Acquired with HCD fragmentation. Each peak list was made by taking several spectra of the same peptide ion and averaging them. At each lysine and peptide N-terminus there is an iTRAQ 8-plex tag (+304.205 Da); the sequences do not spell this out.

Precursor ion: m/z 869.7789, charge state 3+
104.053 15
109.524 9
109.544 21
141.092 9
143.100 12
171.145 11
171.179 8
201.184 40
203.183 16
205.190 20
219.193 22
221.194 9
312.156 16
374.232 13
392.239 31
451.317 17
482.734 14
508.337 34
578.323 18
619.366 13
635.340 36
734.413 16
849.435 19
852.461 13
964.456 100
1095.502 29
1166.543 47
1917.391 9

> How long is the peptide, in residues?
Its length is 18 residues.

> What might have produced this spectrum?
#1 SWGVDDMALESLFSEQGK | almost certain

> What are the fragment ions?
immonium M at 104.053, b1 at 392.239, y1 at 451.317, y2 at 508.337, b2 at 578.323, y3-NH3 at 619.366, b3 at 635.340, b4 at 734.413, b5 at 849.435, y5 at 852.461, b6 at 964.456, b7 at 1095.502, b8 at 1166.543